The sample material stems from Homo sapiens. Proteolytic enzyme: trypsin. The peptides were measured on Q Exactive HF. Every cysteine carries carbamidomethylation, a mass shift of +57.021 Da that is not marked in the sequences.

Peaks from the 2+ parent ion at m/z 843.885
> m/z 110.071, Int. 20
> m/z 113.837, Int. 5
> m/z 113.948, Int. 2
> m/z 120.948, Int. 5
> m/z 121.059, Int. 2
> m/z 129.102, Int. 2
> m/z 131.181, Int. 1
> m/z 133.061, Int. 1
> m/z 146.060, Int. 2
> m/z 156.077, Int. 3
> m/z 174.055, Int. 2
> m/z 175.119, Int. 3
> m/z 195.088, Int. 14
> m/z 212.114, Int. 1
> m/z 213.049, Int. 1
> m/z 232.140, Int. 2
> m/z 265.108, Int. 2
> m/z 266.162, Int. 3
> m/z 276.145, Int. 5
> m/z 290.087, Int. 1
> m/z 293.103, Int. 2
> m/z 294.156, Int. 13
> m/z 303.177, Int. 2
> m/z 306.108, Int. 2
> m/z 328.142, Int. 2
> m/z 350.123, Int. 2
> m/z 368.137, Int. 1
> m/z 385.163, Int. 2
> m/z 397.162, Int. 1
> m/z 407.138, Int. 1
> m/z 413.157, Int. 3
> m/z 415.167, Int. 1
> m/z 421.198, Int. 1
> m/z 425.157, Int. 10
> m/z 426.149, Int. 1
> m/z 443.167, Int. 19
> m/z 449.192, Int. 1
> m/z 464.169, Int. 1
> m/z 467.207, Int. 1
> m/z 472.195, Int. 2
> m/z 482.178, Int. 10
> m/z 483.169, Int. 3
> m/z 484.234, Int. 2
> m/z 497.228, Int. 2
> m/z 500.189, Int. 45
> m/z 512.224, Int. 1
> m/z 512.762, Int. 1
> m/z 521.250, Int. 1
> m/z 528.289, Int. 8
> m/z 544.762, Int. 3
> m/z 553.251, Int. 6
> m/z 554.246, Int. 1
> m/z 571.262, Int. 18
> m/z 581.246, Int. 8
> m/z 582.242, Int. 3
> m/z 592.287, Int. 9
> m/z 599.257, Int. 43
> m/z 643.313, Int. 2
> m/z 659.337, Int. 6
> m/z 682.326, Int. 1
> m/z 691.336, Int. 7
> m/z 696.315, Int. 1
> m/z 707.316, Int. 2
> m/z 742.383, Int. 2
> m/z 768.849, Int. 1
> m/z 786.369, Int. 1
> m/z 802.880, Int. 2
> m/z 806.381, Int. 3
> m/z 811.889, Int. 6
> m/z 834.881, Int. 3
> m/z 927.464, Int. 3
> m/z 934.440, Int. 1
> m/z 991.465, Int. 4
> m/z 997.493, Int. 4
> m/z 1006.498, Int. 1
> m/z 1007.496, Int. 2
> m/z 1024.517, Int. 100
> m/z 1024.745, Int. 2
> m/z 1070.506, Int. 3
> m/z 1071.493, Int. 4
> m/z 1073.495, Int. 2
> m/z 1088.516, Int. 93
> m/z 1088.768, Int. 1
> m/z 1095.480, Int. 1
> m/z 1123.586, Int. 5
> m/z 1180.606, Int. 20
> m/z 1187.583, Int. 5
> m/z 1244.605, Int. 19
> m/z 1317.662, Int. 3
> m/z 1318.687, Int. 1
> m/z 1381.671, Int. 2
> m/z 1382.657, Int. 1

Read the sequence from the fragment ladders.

The neutral mass calculated from the precursor m/z 843.885 and charge 2+ is 1685.755 Da.

We read the y series from the C-terminus, starting from water plus a proton (19.018):
y1 175.119: +156.101 = R
y2 232.140: +57.021 = G
y3 303.177: +71.037 = A
y5 521.250: +218.073 = possibly A + M(+15.99), or M + S (order not shown)
y6 592.287: +71.037 = A
y7 707.316: +115.029 = D
y8 806.381: +99.065 = V
y9 934.440: +128.059 = Q
y10 991.465: +57.025 = G
y11 1088.516: +97.051 = P
y12 1187.583: +99.067 = V
y13 1244.605: +57.022 = G
y14 1381.671: +137.066 = H
End of the y ladder to MH+: 305.09 = unidentified residues

Stepping through the b ions from the N-terminus, beginning from a proton (1.007):
b ion 306.108: +305.101 = unidentified residues
b ion 443.167: +137.059 = H
b ion 500.189: +57.022 = G
b ion 599.257: +99.068 = V
b ion 696.315: +97.058 = P
b ion 1095.480: +399.165 = unidentified residues

Putting the steps together: [305.101]HGVPGQVDA[218.073]AGR. This is not a full sequence.

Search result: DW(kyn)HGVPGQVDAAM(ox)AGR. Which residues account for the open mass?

DW(kyn) accounts for the 305.101 gap (calc. 305.101).
AM(ox) accounts for the 218.073 gap (calc. 218.073).
Total: 1685.758 Da calculated, 1685.755 Da from the precursor.

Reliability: 90%
What each peak is: 110.071 [imm. H] | 175.119 [y1+] | 195.088 [HG internal] | 232.140 [y2+] | 294.156 [HGV internal] | 303.177 [y3+] | 306.108 [b2+] | 328.142 [W(kyn)H internal] | 385.163 [W(kyn)HG internal] | 425.157 [b3-H2O+] | 443.167 [b3+] | 472.195 [a4+] | 482.178 [b4-H2O+] | 484.234 [W(kyn)HGV internal] | 500.189 [b4+] | 512.762 [y11-CH4SO++] | 521.250 [y5+] | 528.289 [y6-CH4SO+] | 544.762 [y11++] | 571.262 [a5+] | 581.246 [b5-H2O+] | 592.287 [y6+] | 599.257 [b5+] | 643.313 [y7-CH4SO+] | 659.337 [y14-CH4SO++] | 682.326 [y14-H2O++] | 691.336 [y14++] | 696.315 [b6+] | 707.316 [y7+] | 742.383 [y8-CH4SO+] | 786.369 [y15++] | 806.381 [y8+] | 811.889 [precursor-CH4SO++] | 834.881 [precursor-H2O++] | 927.464 [y10-CH4SO+] | 934.440 [y9+] | 991.465 [y10+] | 1024.517 [y11-CH4SO+] | 1070.506 [y11-H2O+] | 1071.493 [y11-NH3+] | 1088.516 [y11+] | 1095.480 [b10+] | 1123.586 [y12-CH4SO+] | 1180.606 [y13-CH4SO+] | 1187.583 [y12+] | 1244.605 [y13+] | 1317.662 [y14-CH4SO+] | 1381.671 [y14+]